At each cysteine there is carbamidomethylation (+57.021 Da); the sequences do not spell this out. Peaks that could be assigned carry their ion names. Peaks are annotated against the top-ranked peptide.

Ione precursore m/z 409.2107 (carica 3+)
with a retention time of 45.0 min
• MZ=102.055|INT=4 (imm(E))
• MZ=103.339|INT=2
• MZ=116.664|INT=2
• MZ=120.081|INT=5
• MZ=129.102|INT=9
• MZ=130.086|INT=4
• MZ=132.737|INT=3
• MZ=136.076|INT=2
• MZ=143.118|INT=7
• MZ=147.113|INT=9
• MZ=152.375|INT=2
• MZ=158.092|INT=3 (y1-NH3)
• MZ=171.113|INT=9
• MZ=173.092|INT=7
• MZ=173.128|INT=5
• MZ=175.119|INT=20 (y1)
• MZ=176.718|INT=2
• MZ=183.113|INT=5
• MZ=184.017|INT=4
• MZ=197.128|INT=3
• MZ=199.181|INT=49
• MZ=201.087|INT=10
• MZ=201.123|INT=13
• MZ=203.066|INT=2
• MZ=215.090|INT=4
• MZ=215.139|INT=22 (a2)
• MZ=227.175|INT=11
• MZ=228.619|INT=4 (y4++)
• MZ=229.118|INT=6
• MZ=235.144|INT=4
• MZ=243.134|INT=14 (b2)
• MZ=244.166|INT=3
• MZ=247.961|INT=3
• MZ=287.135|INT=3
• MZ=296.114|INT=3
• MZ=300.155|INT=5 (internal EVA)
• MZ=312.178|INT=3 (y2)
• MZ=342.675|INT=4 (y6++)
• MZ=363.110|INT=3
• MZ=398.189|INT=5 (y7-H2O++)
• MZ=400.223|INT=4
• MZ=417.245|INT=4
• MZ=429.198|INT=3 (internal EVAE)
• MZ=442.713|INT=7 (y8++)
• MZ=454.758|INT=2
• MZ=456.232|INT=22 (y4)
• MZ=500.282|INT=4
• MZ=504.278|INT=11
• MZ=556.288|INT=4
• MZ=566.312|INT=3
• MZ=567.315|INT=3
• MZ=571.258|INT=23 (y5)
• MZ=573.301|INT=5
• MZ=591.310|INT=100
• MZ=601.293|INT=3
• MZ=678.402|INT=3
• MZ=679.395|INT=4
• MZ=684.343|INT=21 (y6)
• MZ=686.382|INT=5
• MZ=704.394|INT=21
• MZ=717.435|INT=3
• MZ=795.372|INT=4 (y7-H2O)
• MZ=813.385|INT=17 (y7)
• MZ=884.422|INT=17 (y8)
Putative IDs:
1. IEVAELN(+0.98)GSHR (near certain, 99%)
Modified residues: deamidation on N7
Monoisotopic mass: 1224.6099 Da
Explained intensity: 35%
Bonds covered: 8 of 10
From protein: Low-density lipoprotein receptor-related protein 8 (LRP8, A0A2B4RUZ0)
Residues: 684-694
Species: Stylophora pistillata
Measured neutral mass: 1224.610 Da
Residues whose order the peaks leave open: I1-E2, G8-S9

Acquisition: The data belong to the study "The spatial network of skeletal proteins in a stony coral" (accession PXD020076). The analysed material came from Stylophora pistillata. The sample: material: skeleton (cleaned skeletal powder); treatment: BS3 cross-linking; extract: EDTA-soluble skeletal organic matrix. The proteins underwent trypsin digestion. The spectra were recorded on Q Exactive HF.